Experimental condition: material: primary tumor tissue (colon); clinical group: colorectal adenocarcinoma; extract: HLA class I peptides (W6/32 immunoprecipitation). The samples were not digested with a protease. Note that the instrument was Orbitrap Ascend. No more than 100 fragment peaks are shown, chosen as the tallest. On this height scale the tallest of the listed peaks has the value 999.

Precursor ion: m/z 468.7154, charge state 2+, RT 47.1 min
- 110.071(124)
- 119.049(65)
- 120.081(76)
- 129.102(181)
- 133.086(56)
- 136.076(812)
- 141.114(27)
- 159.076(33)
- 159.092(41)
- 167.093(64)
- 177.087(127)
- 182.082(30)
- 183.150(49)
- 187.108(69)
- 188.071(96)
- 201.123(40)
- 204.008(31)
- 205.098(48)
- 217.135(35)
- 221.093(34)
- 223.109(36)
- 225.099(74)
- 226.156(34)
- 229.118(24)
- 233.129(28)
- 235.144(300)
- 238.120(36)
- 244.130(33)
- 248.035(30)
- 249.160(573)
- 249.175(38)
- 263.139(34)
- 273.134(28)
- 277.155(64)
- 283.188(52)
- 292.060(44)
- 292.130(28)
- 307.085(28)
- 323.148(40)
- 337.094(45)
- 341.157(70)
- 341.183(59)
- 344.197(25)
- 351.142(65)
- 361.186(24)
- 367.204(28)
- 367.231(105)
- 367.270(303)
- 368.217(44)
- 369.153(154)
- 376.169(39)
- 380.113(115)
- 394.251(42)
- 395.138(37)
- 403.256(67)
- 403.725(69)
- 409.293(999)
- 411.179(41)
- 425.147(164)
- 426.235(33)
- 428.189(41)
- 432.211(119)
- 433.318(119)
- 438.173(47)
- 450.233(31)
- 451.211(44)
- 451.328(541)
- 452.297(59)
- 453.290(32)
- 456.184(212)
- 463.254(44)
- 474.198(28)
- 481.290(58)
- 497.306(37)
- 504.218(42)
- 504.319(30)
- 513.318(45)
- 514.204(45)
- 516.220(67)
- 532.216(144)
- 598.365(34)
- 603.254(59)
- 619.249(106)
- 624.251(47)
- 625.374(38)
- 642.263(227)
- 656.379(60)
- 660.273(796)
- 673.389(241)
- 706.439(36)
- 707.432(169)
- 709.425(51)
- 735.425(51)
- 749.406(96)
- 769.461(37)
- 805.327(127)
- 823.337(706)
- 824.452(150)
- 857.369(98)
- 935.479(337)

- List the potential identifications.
  IYGSSHSW (confidence 99%)

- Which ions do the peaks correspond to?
  110.071: immonium H, 136.076: immonium Y, 159.092: immonium W, 205.098: y(1), 249.160: a(2), 277.155: b(2), 292.130: y(2), 369.153: internal GSSH, 411.179: y(3)-H2O, 516.220: y(4), 603.254: y(5), 642.263: y(6)-H2O, 660.273: y(6), 805.327: y(7)-H2O, 823.337: y(7)